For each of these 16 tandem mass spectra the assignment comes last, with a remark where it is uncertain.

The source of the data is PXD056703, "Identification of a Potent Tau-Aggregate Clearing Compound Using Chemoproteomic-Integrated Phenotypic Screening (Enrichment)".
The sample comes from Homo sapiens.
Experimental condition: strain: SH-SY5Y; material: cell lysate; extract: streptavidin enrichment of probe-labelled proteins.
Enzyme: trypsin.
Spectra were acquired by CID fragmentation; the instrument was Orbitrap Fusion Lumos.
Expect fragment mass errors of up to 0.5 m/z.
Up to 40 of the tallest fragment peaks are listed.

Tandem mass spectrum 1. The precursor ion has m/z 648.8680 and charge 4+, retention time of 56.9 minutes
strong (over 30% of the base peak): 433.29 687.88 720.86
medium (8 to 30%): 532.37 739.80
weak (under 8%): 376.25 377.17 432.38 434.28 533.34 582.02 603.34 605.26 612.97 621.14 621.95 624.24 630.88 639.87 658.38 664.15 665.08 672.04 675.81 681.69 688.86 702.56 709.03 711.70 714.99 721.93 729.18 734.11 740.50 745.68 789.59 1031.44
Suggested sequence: K[TMT6plex]FSK[TMT6plex]EEPVSSGPEEAVGK[TMT6plex] (confidence 50%); else [TMT6plex]-KFSK[TMT6plex]EEPVSSGPEEAVGK[TMT6plex] (confidence 40%)
Localization is not certain.
Observed mass: 2591.443 Da
Explained peaks for the first candidate: 376.25 (y1), 377.17 (y1 isotope), 433.29 (y2), 434.28 (y2 isotope), 532.37 (y3), 533.34 (y3 isotope), 603.34 (y4), 687.88 (b15(3+)), 702.56 (b8(2+)), 720.86 (b16(3+)), 739.80 (b17(3+) or y17-H2O(3+)), 789.59 (b10(2+))

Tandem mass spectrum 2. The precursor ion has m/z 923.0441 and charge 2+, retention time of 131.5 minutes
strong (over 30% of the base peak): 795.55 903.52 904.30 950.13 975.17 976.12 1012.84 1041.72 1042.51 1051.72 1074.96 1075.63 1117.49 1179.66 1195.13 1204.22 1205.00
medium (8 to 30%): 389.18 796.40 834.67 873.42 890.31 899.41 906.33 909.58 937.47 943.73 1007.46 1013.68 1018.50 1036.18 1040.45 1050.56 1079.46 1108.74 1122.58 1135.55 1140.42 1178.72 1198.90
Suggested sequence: VAGIAAALGGGVLGFTGGK[TMT6plex] (confidence 50%)
Observed mass: 1844.074 Da
Explained peaks: 795.55 (y6), 796.40 (y6 isotope), 873.42 (y18(2+)), 909.58 (a12), 937.47 (b12), 1007.46 (y8), 1050.56 (b13), 1178.72 (y11)

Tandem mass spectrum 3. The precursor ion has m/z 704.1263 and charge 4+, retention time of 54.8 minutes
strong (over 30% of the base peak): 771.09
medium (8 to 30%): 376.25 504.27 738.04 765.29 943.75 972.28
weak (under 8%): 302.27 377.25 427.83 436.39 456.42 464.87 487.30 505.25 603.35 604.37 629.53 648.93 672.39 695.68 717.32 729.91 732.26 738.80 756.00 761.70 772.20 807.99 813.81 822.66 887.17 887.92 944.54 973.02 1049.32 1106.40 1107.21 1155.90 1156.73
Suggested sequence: VLQHYQESDK[TMT6plex]GEELGPGNVQK[TMT6plex] (confidence 90%)
Formula: C117[13C]8H199N31[15N]2O40
Bond coverage: 7 of 20
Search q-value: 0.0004
Observed mass: 2812.476 Da
Explained peaks: 376.25 (y1), 377.25 (y1 isotope), 436.39 (y6(2+)), 464.87 (y7(2+)), 487.30 (y2-NH3), 504.27 (y2), 505.25 (y2 isotope), 603.35 (y3), 604.37 (y3 isotope), 738.04 (b18(3+)), 771.09 (b19(3+)), 887.17 (b13(2+)), 943.75 (b14(2+)), 972.28 (b15(2+)), 1049.32 (b17(2+))

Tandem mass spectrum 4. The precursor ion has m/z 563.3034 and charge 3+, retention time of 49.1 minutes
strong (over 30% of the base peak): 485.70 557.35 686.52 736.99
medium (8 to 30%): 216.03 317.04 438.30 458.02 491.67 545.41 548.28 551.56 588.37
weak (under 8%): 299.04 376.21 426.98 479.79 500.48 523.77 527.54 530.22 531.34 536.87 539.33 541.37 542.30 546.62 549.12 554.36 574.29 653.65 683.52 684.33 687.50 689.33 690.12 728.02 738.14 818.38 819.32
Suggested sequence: TNTPVK[TMT6plex]EDWNVR (confidence 99%)
Formula: C71[13C]4H119N20[15N]O23
Bond coverage: 6 of 11
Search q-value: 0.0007
Observed mass: 1686.888 Da
Explained peaks: 216.03 (b2), 317.04 (b3), 458.02 (y9(3+)), 500.48 (b7(2+)), 557.35 (parent-H2O(3+)), 574.29 (y4), 588.37 (y7(2+)), 686.52 (y9(2+)), 689.33 (y5), 736.99 (y10(2+)), 818.38 (y6), 819.32 (y6 isotope)

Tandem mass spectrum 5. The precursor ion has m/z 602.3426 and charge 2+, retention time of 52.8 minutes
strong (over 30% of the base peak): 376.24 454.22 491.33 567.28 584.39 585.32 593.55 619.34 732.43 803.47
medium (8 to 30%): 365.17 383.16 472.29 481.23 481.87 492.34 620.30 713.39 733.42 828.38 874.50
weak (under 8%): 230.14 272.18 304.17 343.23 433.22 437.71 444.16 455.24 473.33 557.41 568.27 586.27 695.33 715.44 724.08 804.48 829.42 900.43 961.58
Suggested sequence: ELSAALQDK[TMT6plex] (confidence 99%)
Formula: C49[13C]4H91N12[15N]O18
Bond coverage: 7 of 8
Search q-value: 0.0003
Observed mass: 1202.671 Da
Explained peaks: 376.24 (y1), 383.16 (b4-H2O), 437.71 (y6(2+)), 444.16 (a5), 454.22 (b5-H2O), 472.29 (b5), 481.23 (y7(2+)), 491.33 (y2), 492.34 (y2 isotope), 557.41 (a6), 567.28 (b6-H2O), 568.27 (b6-H2O isotope), 585.32 (b6), 586.27 (b6 isotope), 593.55 (parent-H2O(2+)), 619.34 (y3), 620.30 (y3 isotope), 695.33 (b7-H2O), 713.39 (b7), 715.44 (y4-NH3), 732.43 (y4), 733.42 (y4 isotope), 803.47 (y5), 804.48 (y5 isotope), 828.38 (b8), 829.42 (b8 isotope), 874.50 (y6), 961.58 (y7)

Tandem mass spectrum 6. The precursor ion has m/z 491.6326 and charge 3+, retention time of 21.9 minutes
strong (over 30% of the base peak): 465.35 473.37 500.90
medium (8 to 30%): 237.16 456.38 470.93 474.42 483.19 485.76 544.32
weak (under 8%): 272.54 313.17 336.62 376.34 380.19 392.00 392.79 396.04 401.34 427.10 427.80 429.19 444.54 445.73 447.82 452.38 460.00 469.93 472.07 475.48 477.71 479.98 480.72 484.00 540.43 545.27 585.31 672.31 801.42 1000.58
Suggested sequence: K[TMT6plex]LNESQAPK[TMT6plex] (confidence 90%)
Formula: C59[13C]8H115N15[15N]2O19
Bond coverage: 4 of 8
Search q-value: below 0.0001
Observed mass: 1471.876 Da
Explained peaks: 237.16 (y2(2+)), 336.62 (y4(2+)), 376.34 (y1), 401.34 (b5(2+)), 456.38 (b6-H2O(2+) or y2-NH3), 465.35 (b6(2+)), 473.37 (y2), 474.42 (y2 isotope), 485.76 (parent-H2O(3+)), 500.90 (b7(2+)), 544.32 (y3), 545.27 (y3 isotope), 672.31 (y4), 801.42 (b5), 1000.58 (b7)

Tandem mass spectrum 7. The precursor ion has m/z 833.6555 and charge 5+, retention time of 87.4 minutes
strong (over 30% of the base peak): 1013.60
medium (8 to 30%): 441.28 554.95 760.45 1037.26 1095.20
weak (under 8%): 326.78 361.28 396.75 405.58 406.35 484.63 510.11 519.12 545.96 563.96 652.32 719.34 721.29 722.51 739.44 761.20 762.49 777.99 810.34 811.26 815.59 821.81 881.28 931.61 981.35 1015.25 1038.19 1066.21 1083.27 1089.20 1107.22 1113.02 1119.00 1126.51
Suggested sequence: [TMT6plex]-GPGPGGSAASSAPPAATAQVLQAQPEK[TMT6plex]PQHYTYLK[TMT6plex] isolated at M+1 (confidence 90%)
Formula: C178[13C]12H299N46[15N]3O55
Bond coverage: 5 of 34
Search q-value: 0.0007
Observed mass: 4163.241 Da (M+1 peak)
Explained peaks: 441.28 (b3), 554.95 (b12-H2O(2+)), 721.29 (b7-H2O), 1013.60 (y23(3+)), 1037.26 (y24(3+)), 1066.21 (y25(3+)), 1095.20 (y26(3+) or y14(2+)), 1119.00 (y27(3+)), 1126.51 (b12)

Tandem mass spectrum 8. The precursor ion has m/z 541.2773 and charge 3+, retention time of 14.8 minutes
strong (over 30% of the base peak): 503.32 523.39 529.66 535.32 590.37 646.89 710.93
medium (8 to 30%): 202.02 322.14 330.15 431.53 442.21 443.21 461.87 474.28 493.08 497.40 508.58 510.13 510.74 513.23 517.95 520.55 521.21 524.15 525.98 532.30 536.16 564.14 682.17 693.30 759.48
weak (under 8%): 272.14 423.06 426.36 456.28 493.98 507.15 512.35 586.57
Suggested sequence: NSGALEK[TMT6plex]ENQM[Oxidation]R (confidence 99%)
Formula: C62[13C]4H113N20[15N]O24S
Bond coverage: 8 of 11
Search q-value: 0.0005
Observed mass: 1620.810 Da
Explained peaks: 202.02 (b2), 322.14 (y2), 330.15 (b4), 443.21 (b5), 456.28 (b7-H2O(2+)), 503.32 (y11(3+)), 525.98 (y6(2+)), 529.66 (b8(2+)), 535.32 (parent-H2O(3+)), 564.14 (y4), 590.37 (y7(2+)), 646.89 (y8(2+)), 693.30 (y5), 710.93 (y10(2+))

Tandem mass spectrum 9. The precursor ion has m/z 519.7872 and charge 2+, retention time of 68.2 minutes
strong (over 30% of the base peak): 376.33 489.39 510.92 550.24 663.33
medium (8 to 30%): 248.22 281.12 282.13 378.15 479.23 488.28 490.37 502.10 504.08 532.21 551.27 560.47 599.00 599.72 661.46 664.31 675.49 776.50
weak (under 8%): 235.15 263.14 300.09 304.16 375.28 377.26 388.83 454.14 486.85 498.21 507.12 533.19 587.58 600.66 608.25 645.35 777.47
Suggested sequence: DFDTALK[TMT6plex] (confidence 98%)
Formula: C44[13C]4H76N9[15N]O15
Bond coverage: 5 of 6
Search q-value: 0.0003
Observed mass: 1037.560 Da
Explained peaks: 235.15 (a2), 263.14 (b2), 376.33 (y1), 377.26 (y1 isotope), 378.15 (b3), 388.83 (y5(2+)), 479.23 (b4), 489.39 (y2), 490.37 (y2 isotope), 510.92 (parent-H2O(2+)), 532.21 (b5-H2O), 533.19 (b5-H2O isotope), 550.24 (b5), 551.27 (b5 isotope), 560.47 (y3), 645.35 (b6-H2O), 661.46 (y4), 663.33 (b6), 664.31 (b6 isotope), 776.50 (y5), 777.47 (y5 isotope)

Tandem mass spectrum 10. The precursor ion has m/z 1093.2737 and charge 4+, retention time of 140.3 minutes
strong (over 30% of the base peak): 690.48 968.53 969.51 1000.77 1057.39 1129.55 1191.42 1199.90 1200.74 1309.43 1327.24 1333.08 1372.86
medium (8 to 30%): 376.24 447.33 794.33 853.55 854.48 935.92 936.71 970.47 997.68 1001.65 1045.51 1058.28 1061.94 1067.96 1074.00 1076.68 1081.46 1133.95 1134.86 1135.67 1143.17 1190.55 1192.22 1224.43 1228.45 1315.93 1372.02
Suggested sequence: DDK[TMT6plex]PVNC[Carbamidomethyl]HQYDGLVELATIC[Carbamidomethyl]ALC[Carbamidomethyl]NDSALDYNEAK[TMT6plex] (confidence 90%)
Formula: C180[13C]8H295N47[15N]2O64S3
Bond coverage: 12 of 33
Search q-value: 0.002
Observed mass: 4369.066 Da
Explained peaks: 376.24 (y1), 447.33 (y2), 690.48 (y4), 853.55 (y5), 935.92 (b14(2+)), 968.53 (y6), 969.51 (y6 isotope), 1000.77 (b15(2+)), 1057.39 (b16(2+)), 1081.46 (y7), 1129.55 (y18(2+)), 1143.17 (b18(2+)), 1199.90 (b19(2+)), 1372.02 (b22(2+))

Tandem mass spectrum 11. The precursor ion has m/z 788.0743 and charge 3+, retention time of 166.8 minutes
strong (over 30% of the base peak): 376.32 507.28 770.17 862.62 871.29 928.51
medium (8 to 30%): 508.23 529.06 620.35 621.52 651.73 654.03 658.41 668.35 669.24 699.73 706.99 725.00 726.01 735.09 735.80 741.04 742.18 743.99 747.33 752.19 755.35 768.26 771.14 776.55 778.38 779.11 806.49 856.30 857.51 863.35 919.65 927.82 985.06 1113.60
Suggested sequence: [TMT6plex]-EYEISMLNQMSWLMK[TMT6plex] isolated at M+1 (confidence 90%)
Formula: C100[13C]8H171N21[15N]2O29S3
Bond coverage: 7 of 14
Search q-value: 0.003
Observed mass: 2361.201 Da (M+1 peak)
Explained peaks: 376.32 (y1), 507.28 (y2), 508.23 (y2 isotope), 620.35 (y3), 669.24 (b9(2+)), 735.09 (b10(2+)), 778.38 (b11(2+)), 806.49 (y4), 856.30 (y12(2+)), 862.62 (b12-H2O(2+)), 871.29 (b12(2+)), 927.82 (b13(2+))

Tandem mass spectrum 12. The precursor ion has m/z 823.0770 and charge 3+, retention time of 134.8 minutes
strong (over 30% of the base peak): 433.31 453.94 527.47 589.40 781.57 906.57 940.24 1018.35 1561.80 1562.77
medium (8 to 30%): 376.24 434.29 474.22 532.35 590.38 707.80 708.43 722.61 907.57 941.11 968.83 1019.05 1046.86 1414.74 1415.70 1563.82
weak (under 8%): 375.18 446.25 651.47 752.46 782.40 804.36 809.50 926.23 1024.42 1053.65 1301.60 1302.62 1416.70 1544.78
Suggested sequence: LGEQGGDFGYGGYLFPGYGVGK[TMT6plex] (confidence 99%)
Formula: C113[13C]4H164N25[15N]O33
Bond coverage: 11 of 21
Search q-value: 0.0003
Observed mass: 2466.209 Da
Explained peaks: 376.24 (y1), 433.31 (y2), 434.29 (y2 isotope), 453.94 (y7(2+)), 527.47 (y8(2+)), 532.35 (y3), 589.40 (y4), 590.38 (y4 isotope), 651.47 (b13(2+)), 707.80 (b14(2+)), 722.61 (y12(2+)), 752.46 (y5), 781.57 (b15(2+)), 804.36 (b8), 809.50 (y6), 906.57 (y7), 907.57 (y7 isotope), 940.24 (b18(2+)), 968.83 (b19(2+)), 1018.35 (b20(2+)), 1024.42 (b10), 1046.86 (b21(2+)), 1053.65 (y8), 1301.60 (b13), 1414.74 (b14), 1544.78 (b15-NH3), 1561.80 (b15)

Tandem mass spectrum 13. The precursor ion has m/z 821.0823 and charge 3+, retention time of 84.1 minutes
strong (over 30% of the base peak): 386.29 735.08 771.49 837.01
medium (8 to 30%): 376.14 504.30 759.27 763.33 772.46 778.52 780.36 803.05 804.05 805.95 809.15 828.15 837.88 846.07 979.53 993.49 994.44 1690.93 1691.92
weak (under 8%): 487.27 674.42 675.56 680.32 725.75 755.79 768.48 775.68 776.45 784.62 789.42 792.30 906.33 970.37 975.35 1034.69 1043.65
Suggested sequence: YLQEEENSPPSDSTIPGIQK[TMT6plex] (confidence 90%)
Formula: C104[13C]4H170N25[15N]O39
Bond coverage: 8 of 19
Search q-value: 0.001
Observed mass: 2460.225 Da
Explained peaks: 376.14 (y1), 386.29 (y5(2+)), 487.27 (y2-NH3), 504.30 (y2), 674.42 (y4), 735.08 (y12(2+)), 771.49 (y5), 772.46 (y5 isotope), 778.52 (y13(2+)), 780.36 (b14-H2O(2+)), 789.42 (b14(2+)), 792.30 (b6), 837.01 (b15-H2O(2+)), 846.07 (b15(2+)), 906.33 (b7), 970.37 (b18-H2O(2+)), 975.35 (b8-H2O), 979.53 (b18(2+)), 993.49 (b8), 994.44 (b8 isotope), 1034.69 (b19-H2O(2+)), 1043.65 (b19(2+)), 1690.93 (b15), 1691.92 (b15 isotope)

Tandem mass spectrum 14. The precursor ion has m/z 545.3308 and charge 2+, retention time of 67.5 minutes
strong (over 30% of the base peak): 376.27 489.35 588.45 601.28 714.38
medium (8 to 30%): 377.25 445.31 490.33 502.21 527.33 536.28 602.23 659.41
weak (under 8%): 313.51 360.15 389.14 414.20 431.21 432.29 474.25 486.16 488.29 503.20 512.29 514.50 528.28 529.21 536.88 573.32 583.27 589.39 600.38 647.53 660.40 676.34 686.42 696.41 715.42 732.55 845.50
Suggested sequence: MLDAAVIK[TMT6plex] (confidence 99%)
Formula: C46[13C]4H89N10[15N]O13S
Bond coverage: 6 of 7
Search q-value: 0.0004
Observed mass: 1088.647 Da
Explained peaks: 360.15 (b3), 376.27 (y1), 377.25 (y1 isotope), 431.21 (b4), 474.25 (a5), 489.35 (y2), 490.33 (y2 isotope), 502.21 (b5), 503.20 (b5 isotope), 536.28 (parent-H2O(2+)), 573.32 (a6), 583.27 (b6-H2O), 588.45 (y3), 589.39 (y3 isotope), 601.28 (b6), 602.23 (b6 isotope), 659.41 (y4), 660.40 (y4 isotope), 686.42 (a7), 696.41 (b7-H2O), 714.38 (b7), 715.42 (b7 isotope), 845.50 (y6)

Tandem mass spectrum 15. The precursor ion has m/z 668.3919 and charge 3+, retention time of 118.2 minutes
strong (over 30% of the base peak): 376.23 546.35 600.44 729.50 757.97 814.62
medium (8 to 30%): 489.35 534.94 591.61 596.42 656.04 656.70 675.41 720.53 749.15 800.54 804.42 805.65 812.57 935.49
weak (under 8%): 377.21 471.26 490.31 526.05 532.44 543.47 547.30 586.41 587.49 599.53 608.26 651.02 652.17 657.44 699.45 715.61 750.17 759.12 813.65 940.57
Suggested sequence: IK[TMT6plex]DLLQQMEEGLK[TMT6plex] (confidence 99%)
Formula: C83[13C]8H157N19[15N]2O26S
Bond coverage: 10 of 12
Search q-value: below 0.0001
Observed mass: 2002.154 Da
Explained peaks: 376.23 (y1), 377.21 (y1 isotope), 489.35 (y2), 490.31 (y2 isotope), 532.44 (y7(2+)), 534.94 (b7(2+)), 546.35 (y3), 547.30 (y3 isotope), 586.41 (b3), 591.61 (b8-H2O(2+)), 596.42 (y8(2+)), 600.44 (b8(2+)), 656.04 (b9-H2O(2+)), 657.44 (y4-H2O), 675.41 (y4), 699.45 (b4), 720.53 (b10-H2O(2+)), 729.50 (b10(2+)), 749.15 (b11-H2O(2+)), 757.97 (b11(2+)), 804.42 (y5), 805.65 (b12-H2O(2+)), 812.57 (b5), 813.65 (b5 isotope), 814.62 (b12(2+)), 935.49 (y6), 940.57 (b6)

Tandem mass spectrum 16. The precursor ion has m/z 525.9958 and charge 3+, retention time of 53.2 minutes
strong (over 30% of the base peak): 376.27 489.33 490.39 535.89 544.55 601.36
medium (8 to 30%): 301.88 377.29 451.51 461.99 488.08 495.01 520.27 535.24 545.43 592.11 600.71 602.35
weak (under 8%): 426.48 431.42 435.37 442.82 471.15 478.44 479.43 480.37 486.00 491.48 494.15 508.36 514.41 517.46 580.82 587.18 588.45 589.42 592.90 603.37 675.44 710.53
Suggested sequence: LK[TMT6plex]ETAESVLK[TMT6plex] (confidence 98%)
Formula: C65[13C]8H128N14[15N]2O21
Bond coverage: 4 of 9
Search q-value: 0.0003
Observed mass: 1574.966 Da
Explained peaks: 376.27 (y1), 377.29 (y1 isotope), 451.51 (b6(2+)), 489.33 (y2), 490.39 (y2 isotope), 495.01 (b7(2+)), 520.27 (parent-H2O(3+)), 544.55 (b8(2+)), 588.45 (y3), 600.71 (b9(2+)), 675.44 (y4)